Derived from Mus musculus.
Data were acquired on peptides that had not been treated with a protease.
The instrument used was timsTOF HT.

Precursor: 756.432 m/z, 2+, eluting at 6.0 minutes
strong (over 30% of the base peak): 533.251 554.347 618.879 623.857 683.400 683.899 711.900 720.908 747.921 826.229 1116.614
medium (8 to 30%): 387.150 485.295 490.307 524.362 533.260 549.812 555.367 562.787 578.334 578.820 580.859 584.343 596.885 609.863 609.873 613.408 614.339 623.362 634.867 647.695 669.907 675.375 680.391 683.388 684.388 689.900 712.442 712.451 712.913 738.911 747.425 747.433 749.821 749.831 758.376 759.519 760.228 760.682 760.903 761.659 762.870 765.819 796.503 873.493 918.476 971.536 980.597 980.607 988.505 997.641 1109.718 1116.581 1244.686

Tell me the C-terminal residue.
A, that is, alanine.

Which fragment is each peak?
533.260 (y5) | 873.493 (y8) | 988.505 (y9) | 1116.614 (y10) | 1244.686 (y11) | 524.362 (b5) | 490.307 (b9 2+) | 554.347 (b10 2+) | 618.879 (b11 2+) | 683.400 (b12 2+) | 711.900 (b13 2+) | 387.150 (y4-H2O) | 549.812 (y10-H2O 2+) | 614.339 (y11-NH3 2+) | 609.873 (b11-H2O 2+) | 747.425 (p-H2O 2+) | 747.921 (p-NH3 2+)

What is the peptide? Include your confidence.
#1 GPLKKDRIAKEEGA - near certain, 99%

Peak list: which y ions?
y5, y8, y9, y10 and y11.